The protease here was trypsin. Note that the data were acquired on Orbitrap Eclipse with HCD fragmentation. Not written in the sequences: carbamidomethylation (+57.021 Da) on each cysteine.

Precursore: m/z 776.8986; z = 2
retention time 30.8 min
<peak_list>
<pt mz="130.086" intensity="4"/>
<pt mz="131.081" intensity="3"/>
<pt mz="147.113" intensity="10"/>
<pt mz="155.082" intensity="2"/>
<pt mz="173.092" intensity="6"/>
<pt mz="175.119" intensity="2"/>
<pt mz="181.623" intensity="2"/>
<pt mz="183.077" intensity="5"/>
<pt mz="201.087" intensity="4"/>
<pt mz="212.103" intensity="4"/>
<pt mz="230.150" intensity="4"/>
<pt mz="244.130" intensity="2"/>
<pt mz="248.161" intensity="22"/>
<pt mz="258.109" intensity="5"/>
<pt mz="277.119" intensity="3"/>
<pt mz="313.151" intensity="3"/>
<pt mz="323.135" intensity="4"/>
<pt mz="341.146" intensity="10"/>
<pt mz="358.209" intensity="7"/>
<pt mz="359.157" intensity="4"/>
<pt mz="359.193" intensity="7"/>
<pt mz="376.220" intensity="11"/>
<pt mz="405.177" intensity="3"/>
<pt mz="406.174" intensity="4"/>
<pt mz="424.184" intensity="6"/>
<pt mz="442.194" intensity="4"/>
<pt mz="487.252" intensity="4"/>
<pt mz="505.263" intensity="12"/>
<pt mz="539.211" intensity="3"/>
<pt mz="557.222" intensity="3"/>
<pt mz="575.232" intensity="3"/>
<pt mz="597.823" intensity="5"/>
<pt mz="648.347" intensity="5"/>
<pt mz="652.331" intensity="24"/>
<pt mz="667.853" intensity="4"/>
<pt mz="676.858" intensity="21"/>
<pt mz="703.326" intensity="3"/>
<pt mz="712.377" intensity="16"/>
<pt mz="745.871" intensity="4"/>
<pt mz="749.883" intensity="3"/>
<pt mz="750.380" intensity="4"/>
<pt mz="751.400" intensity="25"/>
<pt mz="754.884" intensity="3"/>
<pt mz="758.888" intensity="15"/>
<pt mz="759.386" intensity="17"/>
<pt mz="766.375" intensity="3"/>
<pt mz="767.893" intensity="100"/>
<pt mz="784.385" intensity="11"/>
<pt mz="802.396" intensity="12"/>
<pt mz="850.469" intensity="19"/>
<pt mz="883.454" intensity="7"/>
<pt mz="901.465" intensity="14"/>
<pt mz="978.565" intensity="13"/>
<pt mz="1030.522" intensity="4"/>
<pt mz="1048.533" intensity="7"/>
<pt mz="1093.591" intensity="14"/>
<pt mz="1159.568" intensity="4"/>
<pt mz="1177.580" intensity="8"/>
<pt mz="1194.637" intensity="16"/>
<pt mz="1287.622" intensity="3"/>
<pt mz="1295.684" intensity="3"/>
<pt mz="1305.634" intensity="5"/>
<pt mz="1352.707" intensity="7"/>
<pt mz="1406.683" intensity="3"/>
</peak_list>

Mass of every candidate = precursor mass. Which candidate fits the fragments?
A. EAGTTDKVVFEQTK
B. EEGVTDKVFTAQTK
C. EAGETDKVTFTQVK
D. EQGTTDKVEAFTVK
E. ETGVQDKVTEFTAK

Select A (EAGTTDKVVFEQTK). Count of matched b and y ions: 27 for A, 7 for B, 9 for C, 6 for D and 3 for E.

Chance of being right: 99%
Explained peaks: precursor-H2O^2+ (767.89) | y6 (751.40) | y5 (652.33) | y2 (248.16) | y12^2+ (676.86) | y7 (850.47) | y10 (1194.64) | y13^2+ (712.38) | b9 (901.47) | y9 (1093.59) | y8 (978.57) | b8 (802.40) | y4 (505.26) | b8-H2O (784.39) | y3 (376.22) | b4-H2O (341.15) | y1 (147.11) | b11 (1177.58) | y12 (1352.71) | b9-H2O (883.45) | b10 (1048.53) | y3-NH3 (359.19) | y3-H2O (358.21) | a2 (173.09) | b2-H2O (183.08) | y11^2+ (648.35) | y10^2+ (597.82) | b12 (1305.63) | b3 (258.11) | b2 (201.09) | y1-NH3 (130.09) | y2-H2O (230.15) | b5-H2O (442.19) | b4 (359.16) | y12-H2O^2+ (667.85) | y4-H2O (487.25) | b11-H2O (1159.57) | b10-H2O (1030.52) | b7 (703.33) | b6 (575.23) | b6-H2O (557.22) | b13 (1406.68) | internal-FEQ (405.18) | y11 (1295.68) | internal-FE (277.12) | b12-H2O (1287.62) | internal-DK (244.13)